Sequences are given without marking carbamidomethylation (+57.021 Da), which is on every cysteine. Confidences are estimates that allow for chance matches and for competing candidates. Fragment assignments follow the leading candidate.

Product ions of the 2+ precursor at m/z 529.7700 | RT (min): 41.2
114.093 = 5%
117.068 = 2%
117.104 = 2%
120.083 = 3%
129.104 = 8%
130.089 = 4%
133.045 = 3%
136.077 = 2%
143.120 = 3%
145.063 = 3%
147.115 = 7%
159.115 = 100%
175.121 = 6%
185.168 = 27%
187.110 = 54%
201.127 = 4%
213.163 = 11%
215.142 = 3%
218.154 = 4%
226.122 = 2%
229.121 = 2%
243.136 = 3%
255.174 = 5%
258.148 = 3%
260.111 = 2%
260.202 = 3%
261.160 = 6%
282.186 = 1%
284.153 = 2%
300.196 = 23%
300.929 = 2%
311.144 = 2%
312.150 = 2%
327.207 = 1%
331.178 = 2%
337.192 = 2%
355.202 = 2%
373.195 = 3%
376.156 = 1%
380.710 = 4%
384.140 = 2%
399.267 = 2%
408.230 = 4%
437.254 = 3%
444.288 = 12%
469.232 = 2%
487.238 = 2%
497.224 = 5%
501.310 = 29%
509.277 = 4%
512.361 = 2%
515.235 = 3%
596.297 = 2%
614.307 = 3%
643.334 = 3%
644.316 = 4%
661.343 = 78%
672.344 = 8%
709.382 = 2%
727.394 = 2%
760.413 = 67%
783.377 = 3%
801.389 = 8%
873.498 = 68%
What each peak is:
  147.115 y1
  261.160 y2
  408.230 y3
  509.277 y4
  672.344 y5
  801.389 y6
  145.063 b2
  258.148 b3
  129.104 y1-H2O
  130.089 y1-NH3
  783.377 y6-H2O
  117.068 a2
  120.083 immonium F
  136.077 immonium Y
Candidate: SGLEYTFNK
Certainty: fairly high
Modified residues: none; Formula: C48H71N11O16; Theoretical neutral mass: 1057.5080 Da; Cleavages seen: 7 of 8; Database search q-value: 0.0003; Protein's organism: Brochothrix thermosphacta; Measured neutral mass: 1057.525 Da

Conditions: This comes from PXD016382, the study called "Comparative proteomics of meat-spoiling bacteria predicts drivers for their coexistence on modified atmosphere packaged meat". Experimental condition: material: bacterial cells; medium: meat simulation medium; time: exponential growth phase. The peptides come from proteins digested with trypsin. Peptides were fragmented with HCD and the spectra were recorded on Q Exactive HF-X.